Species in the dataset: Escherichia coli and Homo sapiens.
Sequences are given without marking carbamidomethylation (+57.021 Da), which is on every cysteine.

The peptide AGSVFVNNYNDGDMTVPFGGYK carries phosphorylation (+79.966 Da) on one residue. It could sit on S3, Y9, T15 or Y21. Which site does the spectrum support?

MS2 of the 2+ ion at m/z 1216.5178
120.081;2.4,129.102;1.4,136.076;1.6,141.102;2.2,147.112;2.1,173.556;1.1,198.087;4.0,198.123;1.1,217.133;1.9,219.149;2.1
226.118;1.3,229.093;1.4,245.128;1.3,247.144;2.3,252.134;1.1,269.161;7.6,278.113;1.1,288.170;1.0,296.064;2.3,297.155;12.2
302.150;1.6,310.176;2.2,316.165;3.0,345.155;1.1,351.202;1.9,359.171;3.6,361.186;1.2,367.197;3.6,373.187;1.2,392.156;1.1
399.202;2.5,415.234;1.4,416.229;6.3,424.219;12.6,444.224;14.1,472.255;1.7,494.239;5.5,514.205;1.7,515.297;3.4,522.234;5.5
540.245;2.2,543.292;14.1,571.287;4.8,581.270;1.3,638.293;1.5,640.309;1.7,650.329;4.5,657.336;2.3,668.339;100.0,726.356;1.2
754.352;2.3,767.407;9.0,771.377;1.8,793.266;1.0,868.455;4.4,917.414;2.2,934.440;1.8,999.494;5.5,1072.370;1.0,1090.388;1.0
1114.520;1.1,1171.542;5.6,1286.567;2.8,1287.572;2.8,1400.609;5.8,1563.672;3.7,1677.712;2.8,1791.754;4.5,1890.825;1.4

For y14 at 1563.672, y15 at 1677.712 and y16 at 1791.754, S3 gives a match and placement on Y9 gives none. y9 at 999.494, y11 at 1171.542 and y13 at 1400.609 can be matched with the modification on S3, but not with it on T15. Take y4 at 424.219, y6 at 668.339 and y7 at 767.407: this evidence fits S3 and not Y21. The position is S3, as in AGS(ph)VFVNNYNDGDMTVPFGGYK.

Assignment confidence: 99%
Peak labels:
imm F: 120.081
y1-H2O: 129.102
imm Y: 136.076
y1: 147.112
b3-H3PO4: 198.087
internal-PF-CO: 217.133
internal-VF-CO: 219.149
internal-NN: 229.093
internal-PF: 245.128
internal-VF: 247.144
internal-NY: 278.113
b3: 296.064
b4-H3PO4: 297.155
internal-PFG: 302.150
y2: 310.176
internal-PFGG: 359.171
internal-FVN: 361.186
y3: 367.197
internal-NNY: 392.156
y4: 424.219
b5-H3PO4: 444.224
internal-PFGGY: 522.234
b6-H3PO4: 543.292
y5: 571.287
b7-H3PO4: 657.336
y6: 668.339
y7: 767.407
b8-H3PO4: 771.377
y8: 868.455
b9-H3PO4: 934.440
y9: 999.494
y10: 1114.520
y11: 1171.542
y12: 1286.567
y12 isotope: 1287.572
y13: 1400.609
y14: 1563.672
y15: 1677.712
y16: 1791.754
y17: 1890.825